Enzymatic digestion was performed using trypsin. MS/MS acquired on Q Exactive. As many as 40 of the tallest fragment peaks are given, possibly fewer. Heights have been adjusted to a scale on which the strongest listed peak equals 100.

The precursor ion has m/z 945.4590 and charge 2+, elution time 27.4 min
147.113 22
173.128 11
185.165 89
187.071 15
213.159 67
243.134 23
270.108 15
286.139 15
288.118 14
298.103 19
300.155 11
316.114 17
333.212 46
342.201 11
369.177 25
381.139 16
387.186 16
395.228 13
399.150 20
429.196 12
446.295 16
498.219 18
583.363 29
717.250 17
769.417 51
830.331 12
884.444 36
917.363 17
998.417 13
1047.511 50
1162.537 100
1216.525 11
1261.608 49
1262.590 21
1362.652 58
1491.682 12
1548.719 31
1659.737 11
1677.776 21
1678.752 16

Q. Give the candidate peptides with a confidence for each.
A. VLEGETVDYDGEHISVK (0.99)

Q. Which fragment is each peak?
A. y1+ (147.113), a2+ (185.165), internal-EG (187.071), b2+ (213.159), internal-LE (243.134), internal-GET-H2O (270.108), internal-GET (288.118), internal-EGE-H2O (298.103), internal-LEG (300.155), internal-EGE (316.114), y3+ (333.212), b3+ (342.201), internal-GETV (387.186), internal-LEGE (429.196), y4+ (446.295), y5+ (583.363), y7+ (769.417), y8+ (884.444), y9+ (1047.511), y10+ (1162.537), y11+ (1261.608), y12+ (1362.652), y13+ (1491.682), y14+ (1548.719), y15-H2O+ (1659.737), y15+ (1677.776)

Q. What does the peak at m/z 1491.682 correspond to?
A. m/z 1491.682 represents y13+, namely the last 13 residues (ETVDYDGEHISVK), charge 1+.

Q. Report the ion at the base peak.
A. At m/z 1162.537: y10+, corresponding to the last 10 residues (DYDGEHISVK), charge 1+.

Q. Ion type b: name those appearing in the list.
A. b2 and b3.